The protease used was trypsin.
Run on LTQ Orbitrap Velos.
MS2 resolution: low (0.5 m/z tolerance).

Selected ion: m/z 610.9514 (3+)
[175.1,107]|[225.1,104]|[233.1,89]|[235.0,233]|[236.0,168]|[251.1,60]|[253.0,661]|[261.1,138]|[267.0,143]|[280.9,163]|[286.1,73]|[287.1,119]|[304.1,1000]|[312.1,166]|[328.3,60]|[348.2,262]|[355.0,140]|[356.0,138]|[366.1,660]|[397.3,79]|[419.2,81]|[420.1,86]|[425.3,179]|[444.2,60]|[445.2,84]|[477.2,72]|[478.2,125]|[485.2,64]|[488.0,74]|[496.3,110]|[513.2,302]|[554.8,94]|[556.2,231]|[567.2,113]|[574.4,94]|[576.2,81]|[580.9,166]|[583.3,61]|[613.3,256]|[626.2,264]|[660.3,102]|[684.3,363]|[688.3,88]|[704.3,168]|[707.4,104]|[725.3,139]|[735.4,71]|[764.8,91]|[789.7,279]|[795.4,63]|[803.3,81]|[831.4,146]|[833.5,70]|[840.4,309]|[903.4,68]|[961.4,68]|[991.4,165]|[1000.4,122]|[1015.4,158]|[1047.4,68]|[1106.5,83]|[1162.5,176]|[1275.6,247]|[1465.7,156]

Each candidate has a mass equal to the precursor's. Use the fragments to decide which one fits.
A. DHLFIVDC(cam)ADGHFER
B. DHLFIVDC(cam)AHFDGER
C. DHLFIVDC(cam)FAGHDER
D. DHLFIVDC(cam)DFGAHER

Candidate C: DHLFIVDC(cam)FAGHDER.

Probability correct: 0.99
Peak identities:
y2: 304.1
b2: 253.0
b3: 366.1
y6: 684.3
b7: 840.4
b4: 513.2
y13^2: 789.7
b5: 626.2
b3-H2O: 348.2
y5: 613.3
b11: 1275.6
b2-H2O: 235.0
y4: 556.2
y8: 991.4
y12: 1465.7
y7: 831.4
b6: 725.3
b8: 1000.4
y2-NH3: 287.1
y8^2: 496.3
y1: 175.1
a2: 225.1
b6-H2O: 707.4
b9^2: 574.4
b13^2: 764.8
y9: 1106.5
y3: 419.2
y2-H2O: 286.1
a4: 485.2